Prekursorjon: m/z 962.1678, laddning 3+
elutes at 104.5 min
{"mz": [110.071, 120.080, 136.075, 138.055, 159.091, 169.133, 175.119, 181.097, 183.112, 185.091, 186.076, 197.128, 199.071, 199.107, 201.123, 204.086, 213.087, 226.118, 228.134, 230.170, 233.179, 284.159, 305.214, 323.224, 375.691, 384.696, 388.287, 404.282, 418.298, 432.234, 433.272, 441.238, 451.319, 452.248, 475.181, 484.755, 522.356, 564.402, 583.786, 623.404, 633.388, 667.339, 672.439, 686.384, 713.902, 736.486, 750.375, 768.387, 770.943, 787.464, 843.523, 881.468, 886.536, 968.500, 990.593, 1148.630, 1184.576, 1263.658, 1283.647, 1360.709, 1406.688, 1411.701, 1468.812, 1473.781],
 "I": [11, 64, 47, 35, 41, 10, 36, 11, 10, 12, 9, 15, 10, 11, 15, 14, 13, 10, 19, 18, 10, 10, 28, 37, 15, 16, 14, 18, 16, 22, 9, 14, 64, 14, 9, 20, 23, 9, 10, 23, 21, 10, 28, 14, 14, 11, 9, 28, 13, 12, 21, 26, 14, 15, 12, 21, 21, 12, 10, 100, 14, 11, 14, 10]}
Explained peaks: y1+ (175.119); y6+ (672.439); y7+ (787.464); y8+ (886.536); y10+ (1148.630); y11+ (1263.658); y12+ (1360.709); y13+ (1473.781); b1+ (433.272); b3+ (667.339); b4+ (768.387); b5+ (881.468); b6+ (968.500); b8+ (1184.576); b9+ (1283.647); b10+ (1411.701); b4-H2O+ (750.375); PDFD internal (475.181); Imm-F (120.080); cleaved tag (305.214)
Peptide matches:
1. (+304.21)-QSM(+15.99)TLSSEVQIPDFDVDLGTILR (confident, 99%)
PTMs: a TMTpro tag on the N-terminus and oxidation on M3
Elemental formula: C119[13C]7H207N29[15N]2O43S
Monoisotopic mass: 2883.4860 Da
Backbone bonds with an ion: 15 of 22
Stretches of unproven order: S2-M3, S7-E8, F14-D15, L18-L22

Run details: The specimen is from Homo sapiens. The peptides come from proteins digested with trypsin. The peptide ions were fragmented by HCD; the mass spectrometer was Orbitrap Exploris 480.